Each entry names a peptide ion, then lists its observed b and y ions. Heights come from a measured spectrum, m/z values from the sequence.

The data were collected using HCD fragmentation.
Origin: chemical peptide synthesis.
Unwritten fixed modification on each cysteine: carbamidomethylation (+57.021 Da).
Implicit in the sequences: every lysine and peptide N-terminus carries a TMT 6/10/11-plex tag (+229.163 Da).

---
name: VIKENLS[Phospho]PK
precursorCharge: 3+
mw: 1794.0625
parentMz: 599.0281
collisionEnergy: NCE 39
x: [237.168,329.239,376.276,400.294,442.323,464.815,473.328,521.837,578.379]
abundance: [20,300,380,70,120,170,1000,440,140]
assignment: ["y2^2+","b1","y1","b3^2+","b2","b4^2+","y2","b5^2+","b6^2+"]

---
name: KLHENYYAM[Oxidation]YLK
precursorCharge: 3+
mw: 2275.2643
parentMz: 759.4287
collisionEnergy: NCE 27
x: [376.276,419.289,483.810,489.360,540.832,622.364,652.423,703.895,739.414,799.459,812.932,870.496,894.463,951.005,1033.559]
abundance: [500,286,428,286,428,857,428,929,1000,214,357,286,286,71,143]
assignment: ["y1","b3^2+","b4^2+","y2","b5^2+","b6^2+","y3","b7^2+","b8^2+","y4","b9^2+","y5","b10^2+","b11^2+","y6"]

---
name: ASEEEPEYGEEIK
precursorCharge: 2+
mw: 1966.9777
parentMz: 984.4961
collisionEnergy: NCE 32
x: [301.207,376.276,388.239,489.360,517.282,597.316,618.402,646.325,775.367,804.466,872.420,967.530,1001.462,1096.572,1164.526,1193.625,1221.547,1322.668,1350.590,1451.710,1479.632,1580.753,1592.717,1667.785]
abundance: [330,670,160,370,310,30,180,460,1000,290,50,250,240,40,110,650,50,120,90,90,150,30,80,60]
assignment: ["b1","y1","b2","y2","b3","y8^2+","y3","b4","b5","y5","b6","y6","b7","y7","b8","y8","b9","y9","b10","y10","b11","y11","b12","y12"]

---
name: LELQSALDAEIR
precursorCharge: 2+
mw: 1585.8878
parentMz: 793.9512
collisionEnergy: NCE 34
x: [175.119,288.203,343.254,472.297,488.283,585.381,713.440,800.472,871.509,874.463,984.593,1002.521,1099.620,1115.605,1170.657,1244.648,1299.699]
abundance: [357,786,286,500,1000,214,286,143,214,143,71,143,571,214,71,214,286]
assignment: ["y1","y2","b1","b2","y4","b3","b4","b5","b6","y8","b7","y9","b8","y10","b9","y11","b10"]

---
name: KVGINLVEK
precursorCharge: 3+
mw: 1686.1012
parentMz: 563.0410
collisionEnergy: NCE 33
x: [294.218,343.752,372.263,376.276,428.805,485.826,505.318,542.368,587.428,591.902,604.387,656.424,686.497,717.471,743.518,831.514,856.602,944.598,970.645,1001.619,1083.729,1182.797,1311.840]
abundance: [110,160,250,270,380,1000,740,990,50,580,600,230,20,170,40,210,40,20,40,70,20,30,20]
assignment: ["b1^2+","b2^2+","b3^2+","y1","b4^2+","b5^2+","y2","b6^2+","b1","b7^2+","y3","b8^2+","b2","y4","b3","y5","b4","y6","b5","y7","b6","b7","b8"]

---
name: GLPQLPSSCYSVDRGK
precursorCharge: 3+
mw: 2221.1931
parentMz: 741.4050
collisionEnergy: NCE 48
x: [287.192,295.203,376.276,400.276,433.297,497.328,589.398,625.387,738.471,742.872,890.526,1053.589,1300.652,1484.736]
abundance: [1000,120,180,710,190,50,140,300,80,40,20,10,10,50]
assignment: ["b1","y3^2+","y1","b2","y2","b3","y3","b4","b5","y11^2+","y6","y7","y9","y11"]

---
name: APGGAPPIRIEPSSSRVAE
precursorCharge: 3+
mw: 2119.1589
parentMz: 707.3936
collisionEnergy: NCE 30
x: [148.060,219.098,301.207,416.712,512.303,523.819,580.361,583.340,644.882,680.393,735.363,736.925,769.420,780.441,823.957,832.416,861.960,890.530,902.007,910.487,961.458,1074.543]
abundance: [150,70,1000,60,60,180,30,490,420,20,30,60,100,70,30,350,60,70,40,970,50,60]
assignment: ["y1","y2","b1","y8^2+","b4","b9^2+","b10^2+","b5","b11^2+","b6","y7","b13^2+","y14^2+","b14^2+","b15^2+","y8","y17^2+","b8","b16^2+","y18^2+","y9","y10"]

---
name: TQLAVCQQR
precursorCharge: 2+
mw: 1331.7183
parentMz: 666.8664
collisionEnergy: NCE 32
x: [175.119,303.178,331.218,431.236,459.276,572.361,591.267,643.398,690.335,742.466,761.372,874.456,902.497,1002.515,1030.555]
abundance: [1000,110,730,90,560,480,210,880,170,840,340,240,190,210,100]
assignment: ["y1","y2","b1","y3","b2","b3","y4","b4","y5","b5","y6","y7","b6","y8","b7"]

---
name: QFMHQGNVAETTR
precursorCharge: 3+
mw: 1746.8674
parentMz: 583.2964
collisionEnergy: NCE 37
x: [120.081,175.119,276.167,358.229,377.214,387.202,451.231,479.742,488.246,505.297,506.257,536.763,556.776,586.298,636.338,676.362,686.337,773.397,790.405,847.427,958.477,975.485,1112.544]
abundance: [50,240,30,310,160,200,220,190,60,660,70,150,40,60,1000,180,60,330,170,680,210,290,40]
assignment: ["imm. F","y1","y2","b1","y3","b4^2+","b5^2+","b6^2+","y9^2+","b2","y4","b7^2+","y10^2+","b8^2+","b3","y6","b10^2+","b4","y7","y8","b6","y9","y10"]

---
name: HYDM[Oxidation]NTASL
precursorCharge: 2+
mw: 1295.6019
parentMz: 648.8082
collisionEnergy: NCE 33
x: [110.071,132.102,219.134,290.171,367.229,396.681,453.702,504.226,530.292,539.745,583.261,645.319,792.355,906.398,1007.445,1078.483]
abundance: [51,154,487,51,231,410,974,1000,128,231,179,410,205,205,128,128]
assignment: ["imm. H","y1","y2","y3","b1","b4^2+","b5^2+","b6^2+","b2","b7^2+","b8^2+","b3","b4","b5","b6","b7"]

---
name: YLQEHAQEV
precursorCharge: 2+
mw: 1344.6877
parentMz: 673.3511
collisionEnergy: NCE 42
x: [118.086,247.129,393.234,450.742,486.261,506.318,550.290,583.283,634.376,763.419,900.478,971.515]
abundance: [70,10,330,550,100,380,40,10,590,1000,60,10]
assignment: ["y1","y2","b1","b5^2+","b6^2+","b2","b7^2+","y5","b3","b4","b5","b6"]

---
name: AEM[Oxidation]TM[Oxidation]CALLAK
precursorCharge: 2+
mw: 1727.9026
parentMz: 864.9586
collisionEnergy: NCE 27
x: [301.207,376.276,430.250,447.313,560.397,577.285,650.337,673.481,678.333,744.518,904.549,1051.584,1152.632,1169.520,1282.604,1299.667,1353.641]
abundance: [310,1000,510,820,480,140,70,240,130,140,180,110,60,110,130,60,80]
assignment: ["b1","y1","b2","y2","y3","b3","y9^2+","y4","b4","y5","y6","y7","y8","b8","b9","y9","b10"]